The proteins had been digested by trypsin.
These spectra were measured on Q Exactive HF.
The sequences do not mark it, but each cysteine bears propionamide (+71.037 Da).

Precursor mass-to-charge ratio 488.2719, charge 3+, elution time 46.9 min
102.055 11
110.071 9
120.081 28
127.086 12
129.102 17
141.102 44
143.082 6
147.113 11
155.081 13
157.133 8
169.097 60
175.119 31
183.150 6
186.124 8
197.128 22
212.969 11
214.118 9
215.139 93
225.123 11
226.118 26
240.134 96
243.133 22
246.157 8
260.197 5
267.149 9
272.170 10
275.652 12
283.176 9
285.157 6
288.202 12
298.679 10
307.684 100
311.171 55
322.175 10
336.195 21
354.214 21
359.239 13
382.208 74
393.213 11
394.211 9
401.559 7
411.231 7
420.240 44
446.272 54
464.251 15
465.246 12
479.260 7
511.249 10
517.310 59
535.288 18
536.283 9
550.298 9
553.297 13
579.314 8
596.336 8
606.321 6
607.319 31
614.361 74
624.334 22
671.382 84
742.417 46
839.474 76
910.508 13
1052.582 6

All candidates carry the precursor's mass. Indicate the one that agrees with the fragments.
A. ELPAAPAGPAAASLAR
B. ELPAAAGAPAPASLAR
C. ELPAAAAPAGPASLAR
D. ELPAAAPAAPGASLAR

Answer: C
b and y ions with a match: 9 for A, 12 for B, 17 for C and 13 for D.

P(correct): 99%
Assigned peaks:
307.68: y6 2+
240.13: internal PAA
215.14: a2
671.38: y7
839.47: y9
382.21: internal PAAAA
614.36: y6
169.10: internal PA
517.31: y5
311.17: internal PAAA
446.27: y4
742.42: y8
420.24: y9 2+
141.10: internal PA-CO
175.12: y1
226.12: internal PAG
243.13: b2
624.33: b7
336.20: y7 2+
535.29: b6-H2O
464.25: b5-H2O
553.30: b6
910.51: y10
359.24: y3
155.08: internal GP
127.09: internal GP-CO
393.21: b4-H2O
102.06: a1
225.12: b2-H2O
298.68: y6-H2O 2+
322.18: b3-H2O
214.12: internal AAA
394.21: internal PAGPA
596.34: a7
246.16: y2
479.26: internal PAAAAP
606.32: b7-H2O
143.08: internal AA
285.16: internal AAAA
1052.58: y12